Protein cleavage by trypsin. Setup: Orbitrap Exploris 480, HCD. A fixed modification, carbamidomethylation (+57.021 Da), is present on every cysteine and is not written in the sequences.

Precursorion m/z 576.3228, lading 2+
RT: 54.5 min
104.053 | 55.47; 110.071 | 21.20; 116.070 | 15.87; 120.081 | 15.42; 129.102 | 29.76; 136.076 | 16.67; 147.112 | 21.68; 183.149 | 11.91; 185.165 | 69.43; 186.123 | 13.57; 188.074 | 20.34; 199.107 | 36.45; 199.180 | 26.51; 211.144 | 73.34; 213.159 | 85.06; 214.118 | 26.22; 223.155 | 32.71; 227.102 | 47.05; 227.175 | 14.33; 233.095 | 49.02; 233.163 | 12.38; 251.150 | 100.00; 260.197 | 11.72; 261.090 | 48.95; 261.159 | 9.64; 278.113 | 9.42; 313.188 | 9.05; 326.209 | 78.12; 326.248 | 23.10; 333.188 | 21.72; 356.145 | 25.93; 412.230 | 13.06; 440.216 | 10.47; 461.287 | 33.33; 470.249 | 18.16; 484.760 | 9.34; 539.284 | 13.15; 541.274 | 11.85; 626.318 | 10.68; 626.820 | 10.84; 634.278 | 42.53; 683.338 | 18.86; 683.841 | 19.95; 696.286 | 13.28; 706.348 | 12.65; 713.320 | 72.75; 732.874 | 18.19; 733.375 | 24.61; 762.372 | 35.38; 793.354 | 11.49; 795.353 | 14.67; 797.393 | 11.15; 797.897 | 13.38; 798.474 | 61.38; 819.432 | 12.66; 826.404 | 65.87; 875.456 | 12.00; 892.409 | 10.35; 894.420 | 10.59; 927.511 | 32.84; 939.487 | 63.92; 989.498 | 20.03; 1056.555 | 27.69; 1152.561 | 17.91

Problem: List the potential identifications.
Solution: VLLLGDEHQK - almost certain

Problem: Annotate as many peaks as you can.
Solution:
| m/z | ion |
|---|---|
| 110.071 | imm. H |
| 129.102 | y1-H2O |
| 147.112 | y1 |
| 185.165 | a2 |
| 213.159 | b2 |
| 412.230 | y3 |
| 470.249 | y8++ |
| 541.274 | y4 |
| 713.320 | y6 |
| 826.404 | y7 |
| 939.487 | y8 |

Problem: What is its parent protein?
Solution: Nitroreductase family protein (HMPREF2531_04732, A0A139KTX8, Bacteroides intestinalis), residues 54 to 63; it is shared, with other genes numbering 5.

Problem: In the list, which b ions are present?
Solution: b2.

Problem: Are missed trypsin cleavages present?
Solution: It has none.

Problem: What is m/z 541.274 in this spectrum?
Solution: Peak m/z 541.274 -> y4: the last 4 residues (EHQK), charge 1+.